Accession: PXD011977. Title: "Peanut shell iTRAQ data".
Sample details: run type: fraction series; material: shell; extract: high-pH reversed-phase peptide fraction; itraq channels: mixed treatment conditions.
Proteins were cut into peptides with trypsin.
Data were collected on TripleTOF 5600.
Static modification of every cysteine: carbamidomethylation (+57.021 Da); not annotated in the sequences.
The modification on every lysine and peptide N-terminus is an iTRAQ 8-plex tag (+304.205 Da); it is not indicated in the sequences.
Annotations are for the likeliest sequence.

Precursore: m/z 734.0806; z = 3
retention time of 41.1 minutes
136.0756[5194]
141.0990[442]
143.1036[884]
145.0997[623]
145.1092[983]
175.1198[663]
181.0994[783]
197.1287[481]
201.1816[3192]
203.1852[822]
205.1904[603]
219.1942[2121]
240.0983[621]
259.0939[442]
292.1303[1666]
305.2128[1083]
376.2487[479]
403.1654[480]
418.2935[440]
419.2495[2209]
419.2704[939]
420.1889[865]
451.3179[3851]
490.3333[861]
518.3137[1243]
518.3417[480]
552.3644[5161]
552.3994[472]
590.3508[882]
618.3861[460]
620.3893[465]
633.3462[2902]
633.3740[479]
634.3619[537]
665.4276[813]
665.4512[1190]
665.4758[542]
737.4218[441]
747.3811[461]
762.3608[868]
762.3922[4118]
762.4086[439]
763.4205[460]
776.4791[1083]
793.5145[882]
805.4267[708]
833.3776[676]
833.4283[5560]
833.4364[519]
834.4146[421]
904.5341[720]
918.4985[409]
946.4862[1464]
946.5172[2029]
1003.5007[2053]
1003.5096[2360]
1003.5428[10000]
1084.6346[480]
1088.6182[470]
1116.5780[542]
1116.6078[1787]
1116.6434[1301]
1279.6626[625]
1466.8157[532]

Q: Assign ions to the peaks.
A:
m/z 136.0756: immonium Y
m/z 292.1303: int YQ
m/z 305.2128: intact tag
m/z 419.2495: b1
m/z 420.1889: int YQQ
m/z 451.3179: y1
m/z 490.3333: a2
m/z 518.3137: b2
m/z 552.3644: y2
m/z 590.3508: y7-H2O++
m/z 633.3462: b3
m/z 665.4512: y3
m/z 762.3922: b4
m/z 776.4791: y4-NH3
m/z 793.5145: y4
m/z 833.4283: b5
m/z 904.5341: y5-NH3
m/z 946.5172: b6
m/z 1003.5428: b7
m/z 1084.6346: y6
m/z 1088.6182: a8
m/z 1116.6078: b8
m/z 1279.6626: b9

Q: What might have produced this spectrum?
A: NVDEALGIYQQLTK
Estimated confidence: secure

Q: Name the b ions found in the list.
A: b1, b2, b3, b4, b5, b6, b7, b8 and b9.

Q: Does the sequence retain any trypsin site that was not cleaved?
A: It has none.

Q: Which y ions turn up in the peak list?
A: y1, y2, y3, y4 and y6.

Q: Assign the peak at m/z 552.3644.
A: Assignment for m/z 552.3644: y2, i.e. the last 2 residues (TK), charge 1+.